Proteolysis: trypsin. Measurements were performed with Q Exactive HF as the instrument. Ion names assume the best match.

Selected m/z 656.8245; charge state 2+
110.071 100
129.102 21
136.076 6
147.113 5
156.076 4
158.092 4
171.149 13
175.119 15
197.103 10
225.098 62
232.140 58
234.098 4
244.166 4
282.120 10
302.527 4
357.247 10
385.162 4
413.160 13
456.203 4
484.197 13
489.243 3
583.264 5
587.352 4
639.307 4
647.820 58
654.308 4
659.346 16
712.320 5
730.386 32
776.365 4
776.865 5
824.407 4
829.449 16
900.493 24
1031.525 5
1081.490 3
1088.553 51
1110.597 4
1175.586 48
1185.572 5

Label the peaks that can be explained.
y1 +R 175.119
y2 +G 232.140
y5 +AAD 489.243
y7 +GL 659.346
y8 +A 730.386
y9 +V 829.449
y10 +A 900.493
y11 +M 1031.525
y12 +G 1088.553
b2 +H(ox)A 225.098
b3 +G 282.120
b4 +M 413.160
b5 +A 484.197
b6 +V 583.264
b7 +A 654.308
b9 +GL 824.407
y1-NH3 158.092
a2 197.103
a4 385.162
a5 456.203
prec-H2O++ 647.820
imm H 110.071

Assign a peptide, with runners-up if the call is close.
H(ox)AGMAVAGLAADGR
Certainty: confident
Alternatives: -